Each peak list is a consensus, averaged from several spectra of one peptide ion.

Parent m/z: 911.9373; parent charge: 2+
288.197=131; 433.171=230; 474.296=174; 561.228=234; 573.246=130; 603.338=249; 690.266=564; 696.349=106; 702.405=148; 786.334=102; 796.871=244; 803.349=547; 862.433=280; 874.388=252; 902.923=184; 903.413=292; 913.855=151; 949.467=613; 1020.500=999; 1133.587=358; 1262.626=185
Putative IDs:
- MVSDQEIASC[+57.0215]VESVLR, probability 99%
Formula: C74H127N21O28S2
Explained intensity: 92%
Interpreted peaks:
288.197 → y2
433.171 → b4
474.296 → y4
561.228 → b5
603.338 → y5
690.266 → b6
702.405 → y6
796.871 → y14++
803.349 → b7
862.433 → y7
874.388 → b8
902.923 → prec-H2O++
903.413 → prec-NH3++
949.467 → y8
1020.500 → y9
1133.587 → y10
1262.626 → y11

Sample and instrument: Taxonomy: Zea mays. The technique used to fragment the peptides was CID.